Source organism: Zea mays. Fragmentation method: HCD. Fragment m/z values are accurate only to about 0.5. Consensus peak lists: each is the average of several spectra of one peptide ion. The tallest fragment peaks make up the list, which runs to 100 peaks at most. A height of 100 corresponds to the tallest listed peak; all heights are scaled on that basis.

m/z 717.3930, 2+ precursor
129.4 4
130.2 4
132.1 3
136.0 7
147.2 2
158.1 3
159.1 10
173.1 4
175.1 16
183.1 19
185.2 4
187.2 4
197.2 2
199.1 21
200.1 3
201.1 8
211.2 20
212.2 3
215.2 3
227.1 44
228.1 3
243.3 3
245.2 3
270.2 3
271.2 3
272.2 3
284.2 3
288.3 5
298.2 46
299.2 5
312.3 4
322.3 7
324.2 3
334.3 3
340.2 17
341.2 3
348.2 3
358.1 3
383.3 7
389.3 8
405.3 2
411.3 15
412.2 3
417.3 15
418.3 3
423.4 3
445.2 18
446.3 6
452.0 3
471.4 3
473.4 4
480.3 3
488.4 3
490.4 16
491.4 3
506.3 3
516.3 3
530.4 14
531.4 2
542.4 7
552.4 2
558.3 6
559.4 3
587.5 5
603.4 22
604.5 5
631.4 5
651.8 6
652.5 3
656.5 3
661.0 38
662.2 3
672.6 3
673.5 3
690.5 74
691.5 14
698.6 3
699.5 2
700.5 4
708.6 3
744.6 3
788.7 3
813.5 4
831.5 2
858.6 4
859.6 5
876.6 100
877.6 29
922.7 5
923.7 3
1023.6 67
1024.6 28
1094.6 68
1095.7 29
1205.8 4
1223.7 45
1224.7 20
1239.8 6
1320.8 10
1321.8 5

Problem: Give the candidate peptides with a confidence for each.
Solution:
1) LPEAFWSITTLR: firm

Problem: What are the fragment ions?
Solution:
- 175.1: y1
- 288.3: y2
- 389.3: y3
- 490.4: y4
- 603.4: y5
- 690.5: y6
- 876.6: y7
- 1023.6: y8
- 1094.6: y9
- 1223.7: y10
- 1320.8: y11
- 661.0: y11^2+
- 211.2: b2
- 340.2: b3
- 411.3: b4
- 558.3: b5
- 744.6: b6
- 831.5: b7
- 271.2: y2-17
- 473.4: y4-17
- 673.5: y6-17
- 858.6: y7-18
- 859.6: y7-17
- 1205.8: y10-18
- 322.3: b3-18
- 813.5: b7-18
- 183.1: a2
- 312.3: a3
- 383.3: a4
- 530.4: a5
- 159.1: imm. W
- 412.2: b4 isotope
- 491.4: y4 isotope
- 604.5: y5 isotope
- 691.5: y6 isotope
- 877.6: y7 isotope
- 1024.6: y8 isotope
- 1095.7: y9 isotope
- 1224.7: y10 isotope
- 1321.8: y11 isotope